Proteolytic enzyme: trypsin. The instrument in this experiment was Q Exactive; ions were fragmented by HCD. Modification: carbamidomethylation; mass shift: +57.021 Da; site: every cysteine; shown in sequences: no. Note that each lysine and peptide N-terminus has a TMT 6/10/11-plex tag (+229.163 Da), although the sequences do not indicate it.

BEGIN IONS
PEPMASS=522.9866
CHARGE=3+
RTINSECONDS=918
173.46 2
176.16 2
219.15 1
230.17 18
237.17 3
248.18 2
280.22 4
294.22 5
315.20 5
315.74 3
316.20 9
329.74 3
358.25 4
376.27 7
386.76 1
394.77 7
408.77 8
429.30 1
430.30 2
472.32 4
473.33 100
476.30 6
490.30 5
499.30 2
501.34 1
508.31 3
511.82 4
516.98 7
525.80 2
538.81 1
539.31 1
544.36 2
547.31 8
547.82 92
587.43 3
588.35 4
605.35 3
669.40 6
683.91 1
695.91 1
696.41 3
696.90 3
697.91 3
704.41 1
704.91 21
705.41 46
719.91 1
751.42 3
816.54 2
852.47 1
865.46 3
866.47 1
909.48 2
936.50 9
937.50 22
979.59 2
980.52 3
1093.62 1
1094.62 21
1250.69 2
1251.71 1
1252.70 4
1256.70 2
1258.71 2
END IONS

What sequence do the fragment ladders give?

The 3+ precursor at m/z 522.9866 corresponds to a neutral mass of 1565.938 Da.

y series from the C-terminal end, starting value H2O + H+ (19.018):
y1 376.27: +357.25 = K(+229.16)
y2 473.33: +97.06 = P
y3 588.35: +115.02 = D
y4 751.42: +163.07 = Y
y5 852.47: +101.05 = T
y6 909.48: +57.01 = G
y7 980.52: +71.04 = A
What remains between the final y ion and the whole peptide (MH+)? 586.43 = K(+229.16) with the terminal +229.16

From a start of one proton (1.007), the b ions read from the N-terminal end:
b1 587.43: +586.42 = K(+229.16) with the terminal +229.16
b(n) 816.54: +229.11 = a mass that would fit Q + T
b(n) 979.59: +163.05 = Y
b(n) 1094.62: +115.03 = D
Difference between MH+ less water and the last b ion: 454.31 = a mass that would fit K(+229.16) + P

The sequence assigned to this spectrum is KAGTYDPK, and its computed mass is 1565.939 Da.

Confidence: 0.99
Annotation: 376.27 is y1; 473.33 is y2; 237.17 is y2(2+); 588.35 is y3; 751.42 is y4; 852.47 is y5; 909.48 is y6; 980.52 is y7; 587.43 is b1; 294.22 is b1(2+); 329.74 is b2(2+); 358.25 is b3(2+); 816.54 is b4; 408.77 is b4(2+); 979.59 is b5; 490.30 is b5(2+); 1094.62 is b6; 547.82 is b6(2+); 538.81 is b6-H2O(2+); 516.98 is p-H2O(3+); 230.17 is cleaved tag; 539.31 is b6-H2O(2+) isotope